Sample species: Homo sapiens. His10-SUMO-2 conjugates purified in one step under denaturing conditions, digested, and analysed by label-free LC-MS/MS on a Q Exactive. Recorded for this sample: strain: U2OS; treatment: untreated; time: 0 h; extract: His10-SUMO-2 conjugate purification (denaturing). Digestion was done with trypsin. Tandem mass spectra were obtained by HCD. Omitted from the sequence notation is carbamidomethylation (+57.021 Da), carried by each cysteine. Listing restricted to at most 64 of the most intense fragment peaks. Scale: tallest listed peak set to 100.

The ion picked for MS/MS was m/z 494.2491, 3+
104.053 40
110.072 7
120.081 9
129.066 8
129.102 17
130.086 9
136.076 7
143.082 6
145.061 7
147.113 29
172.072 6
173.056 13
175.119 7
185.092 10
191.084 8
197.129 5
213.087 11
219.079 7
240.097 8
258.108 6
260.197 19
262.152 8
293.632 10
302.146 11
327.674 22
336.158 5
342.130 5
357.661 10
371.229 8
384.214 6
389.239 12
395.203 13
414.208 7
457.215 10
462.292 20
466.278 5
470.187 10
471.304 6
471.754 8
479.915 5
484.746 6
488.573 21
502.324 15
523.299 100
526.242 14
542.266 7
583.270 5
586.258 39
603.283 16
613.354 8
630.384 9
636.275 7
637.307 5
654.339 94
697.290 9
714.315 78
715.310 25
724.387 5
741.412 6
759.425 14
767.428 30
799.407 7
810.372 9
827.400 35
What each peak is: imm. M (104.05), y1-H2O (129.10), y1-NH3 (130.09), imm. Y (136.08), a1 (145.06), y1 (147.11), b1 (173.06), internal QE-H2O (240.10), internal QE (258.11), y4^2 (262.15), b4^2 (293.63), y5^2 (327.67), b5^2 (357.66), y6^2 (384.21), b6^2 (414.21), b3 (457.22), y3 (466.28), prec-NH3^3 (488.57), y4 (523.30), internal RQEQ (542.27), b4 (586.26), y5-NH3 (637.31), y5 (654.34), b5-NH3 (697.29), b5 (714.32), y6 (767.43), a6 (799.41), b6-NH3 (810.37), b6 (827.40)
Likeliest peptide: [Carbamyl]-ERQEQLMGYRK, 99%
Mods: carbamylation on the N-terminus; Elemental formula: C61H101N21O20S; Monoisotopic mass: 1479.7252 Da; Intensity explained: 66%; Bonds covered: 8 of 10; Source protein: E3 SUMO-protein ligase CBX4 (CBX4, O00257); Residues: 61-71; Taxon: Homo sapiens; Precursor neutral mass: 1479.725 Da